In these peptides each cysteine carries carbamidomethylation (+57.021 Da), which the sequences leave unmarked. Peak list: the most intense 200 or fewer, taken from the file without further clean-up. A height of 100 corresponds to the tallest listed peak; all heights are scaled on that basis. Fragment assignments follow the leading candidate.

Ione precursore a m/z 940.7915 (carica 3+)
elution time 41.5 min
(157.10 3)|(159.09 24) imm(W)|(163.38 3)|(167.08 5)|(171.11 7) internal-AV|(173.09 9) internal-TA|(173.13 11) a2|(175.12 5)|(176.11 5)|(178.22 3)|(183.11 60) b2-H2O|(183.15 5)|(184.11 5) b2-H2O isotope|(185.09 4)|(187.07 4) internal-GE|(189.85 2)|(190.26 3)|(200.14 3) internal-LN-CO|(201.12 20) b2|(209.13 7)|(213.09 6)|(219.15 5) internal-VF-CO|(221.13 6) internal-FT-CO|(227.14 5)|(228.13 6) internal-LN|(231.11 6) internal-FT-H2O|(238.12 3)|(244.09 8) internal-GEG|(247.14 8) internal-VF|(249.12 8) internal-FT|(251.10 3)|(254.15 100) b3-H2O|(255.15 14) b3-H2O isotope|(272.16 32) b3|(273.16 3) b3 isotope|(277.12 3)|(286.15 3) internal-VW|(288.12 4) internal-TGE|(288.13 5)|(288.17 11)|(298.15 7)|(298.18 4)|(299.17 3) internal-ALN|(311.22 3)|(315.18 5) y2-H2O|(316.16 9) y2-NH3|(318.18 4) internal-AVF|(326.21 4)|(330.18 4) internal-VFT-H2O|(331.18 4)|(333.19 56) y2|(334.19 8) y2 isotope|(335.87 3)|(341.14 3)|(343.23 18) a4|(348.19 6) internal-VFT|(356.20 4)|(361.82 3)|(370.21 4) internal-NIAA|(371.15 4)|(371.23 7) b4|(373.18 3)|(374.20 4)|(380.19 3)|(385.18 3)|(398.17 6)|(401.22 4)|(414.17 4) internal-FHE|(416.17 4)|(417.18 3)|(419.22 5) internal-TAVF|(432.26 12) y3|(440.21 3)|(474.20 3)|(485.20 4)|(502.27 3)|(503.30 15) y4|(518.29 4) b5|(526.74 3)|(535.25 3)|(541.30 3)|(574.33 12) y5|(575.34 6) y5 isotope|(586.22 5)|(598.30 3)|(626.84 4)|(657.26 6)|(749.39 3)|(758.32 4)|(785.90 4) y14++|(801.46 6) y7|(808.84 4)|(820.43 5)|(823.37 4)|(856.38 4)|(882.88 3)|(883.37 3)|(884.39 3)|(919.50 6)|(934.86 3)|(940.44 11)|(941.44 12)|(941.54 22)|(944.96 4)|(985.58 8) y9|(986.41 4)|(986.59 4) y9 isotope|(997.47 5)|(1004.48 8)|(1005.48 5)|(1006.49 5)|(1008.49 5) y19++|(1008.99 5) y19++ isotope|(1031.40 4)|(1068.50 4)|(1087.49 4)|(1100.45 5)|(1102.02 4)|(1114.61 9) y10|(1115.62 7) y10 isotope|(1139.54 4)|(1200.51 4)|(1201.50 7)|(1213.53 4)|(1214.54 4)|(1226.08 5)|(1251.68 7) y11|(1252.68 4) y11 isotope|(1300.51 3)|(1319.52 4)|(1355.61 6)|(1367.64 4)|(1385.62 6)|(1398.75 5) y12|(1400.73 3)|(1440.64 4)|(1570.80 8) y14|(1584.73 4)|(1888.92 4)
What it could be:
#1 VTAVFTGEGATSEGDFHEALNIAAVWK, probability 99%
Mods: none; Calculated mass: 2819.3766 Da; Intensity explained: 60%; Source protein: Dehydrogenase, E1 component (Fjoh_2840, A5FG15); Observed mass: 2819.353 Da; Order not shown by the fragments: V1-T2, T6-E8, G9-E13, G14-D15, A19-L20, N21-I22, W26-K27

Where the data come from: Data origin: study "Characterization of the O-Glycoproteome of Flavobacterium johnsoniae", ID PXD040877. Sample origin: Flavobacterium johnsoniae UW101. The sample: strain: UW101; material: soluble fraction; extract: SDS-PAGE gel bands, trypsin digest. Proteins were cut into peptides with trypsin. Instrument of acquisition: Orbitrap Fusion Lumos.